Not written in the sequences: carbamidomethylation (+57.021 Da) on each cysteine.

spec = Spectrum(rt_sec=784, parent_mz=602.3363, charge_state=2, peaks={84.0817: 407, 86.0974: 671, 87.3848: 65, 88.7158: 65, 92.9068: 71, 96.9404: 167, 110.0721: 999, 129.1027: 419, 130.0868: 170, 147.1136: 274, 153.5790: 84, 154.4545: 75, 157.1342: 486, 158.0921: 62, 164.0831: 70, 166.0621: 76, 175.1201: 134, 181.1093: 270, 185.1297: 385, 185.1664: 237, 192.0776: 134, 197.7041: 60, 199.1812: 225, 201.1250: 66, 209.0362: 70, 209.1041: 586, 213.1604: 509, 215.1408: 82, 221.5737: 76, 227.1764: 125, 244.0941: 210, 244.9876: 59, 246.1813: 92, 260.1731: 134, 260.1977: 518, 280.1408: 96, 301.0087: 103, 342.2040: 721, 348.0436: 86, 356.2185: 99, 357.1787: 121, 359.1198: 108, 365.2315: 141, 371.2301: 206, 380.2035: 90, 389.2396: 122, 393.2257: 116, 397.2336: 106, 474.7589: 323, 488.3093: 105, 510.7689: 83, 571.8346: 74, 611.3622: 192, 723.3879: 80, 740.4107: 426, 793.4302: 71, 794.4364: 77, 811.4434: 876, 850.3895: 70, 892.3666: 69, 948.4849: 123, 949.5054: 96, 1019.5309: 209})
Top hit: AIAHAETIHAR[Methyl]
Estimated probability: 0.35
Other contenders: none in contention
Precursor neutral mass: 1202.658 Da
Annotated peaks: 110.07: immonium H; 811.44: y7; 86.10: immonium L/I; 209.10: int AH; 157.13: a2; 740.41: y6; 185.13: b2; 474.76: y8^2; 181.11: int AH-CO; 1019.53: y9; 611.36: y5; 365.23: a4; 260.17: y2; 948.48: y8; 393.23: b4; 397.23: y3; 280.14: int AHA; 380.20: y3-NH3; 215.14: int TI; 723.39: y6-NH3; 793.43: y7-H2O

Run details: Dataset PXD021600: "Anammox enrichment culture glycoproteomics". Organisms in this study: Candidatus Kuenenia stuttgartensis and Candidatus Brocadia sapporoensis. Sample details: material: enrichment culture biomass. The proteins underwent trypsin digestion. Recorded with HCD fragmentation (instrument: Q Exactive).